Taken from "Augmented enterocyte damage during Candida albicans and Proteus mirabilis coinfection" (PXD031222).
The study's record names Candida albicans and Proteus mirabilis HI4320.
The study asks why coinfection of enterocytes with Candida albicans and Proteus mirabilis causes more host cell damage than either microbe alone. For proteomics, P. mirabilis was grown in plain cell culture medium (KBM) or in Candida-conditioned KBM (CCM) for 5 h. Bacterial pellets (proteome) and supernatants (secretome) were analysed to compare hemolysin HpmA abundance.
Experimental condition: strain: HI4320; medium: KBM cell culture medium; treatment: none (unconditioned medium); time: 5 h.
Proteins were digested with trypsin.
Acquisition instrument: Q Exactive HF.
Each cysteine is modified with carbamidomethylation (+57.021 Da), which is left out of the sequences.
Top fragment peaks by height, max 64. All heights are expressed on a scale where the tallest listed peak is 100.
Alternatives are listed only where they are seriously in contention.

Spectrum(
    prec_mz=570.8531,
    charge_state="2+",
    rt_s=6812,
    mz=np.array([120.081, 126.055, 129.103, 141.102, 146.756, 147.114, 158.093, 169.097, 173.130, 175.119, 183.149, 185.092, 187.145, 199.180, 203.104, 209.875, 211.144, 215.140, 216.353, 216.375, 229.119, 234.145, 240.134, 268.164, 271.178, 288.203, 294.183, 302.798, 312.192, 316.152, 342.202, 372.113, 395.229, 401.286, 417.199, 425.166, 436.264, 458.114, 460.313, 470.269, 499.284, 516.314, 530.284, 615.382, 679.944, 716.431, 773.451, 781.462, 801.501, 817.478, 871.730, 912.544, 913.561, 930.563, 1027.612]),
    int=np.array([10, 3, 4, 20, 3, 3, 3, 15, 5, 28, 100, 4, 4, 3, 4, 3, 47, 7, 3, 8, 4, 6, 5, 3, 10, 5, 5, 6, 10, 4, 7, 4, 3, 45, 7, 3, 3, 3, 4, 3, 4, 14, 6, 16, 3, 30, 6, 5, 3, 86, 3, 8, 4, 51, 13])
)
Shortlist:
- LPLTTVDILR	99%
PTMs: none
Formula: C52H93N13O15
Error: +0.2 ppm
Share of listed intensity explained: 77%
Backbone bonds with an ion: 9 of 9
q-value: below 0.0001
Protein: Exported protein (PMI0667, B4ET06)
Measured neutral mass: 1139.692 Da
Stretches of unproven order: none
Interpreted peaks:
ion	m/z
y1-17	158.093
y1	175.119
a2	183.149
TT-18 internal	185.092
LT-28 internal	187.145
TT internal	203.104
b2	211.144
LT internal	215.140
DI internal	229.119
y2-17	271.178
y2	288.203
PLT-18 internal	294.183
PLT internal	312.192
TVD internal	316.152
DIL internal	342.202
y3	401.286
TTVD internal	417.199
y4-17	499.284
y4	516.314
y5	615.382
y6	716.431
y7	817.478
y8-18	912.544
y8	930.563
y9	1027.612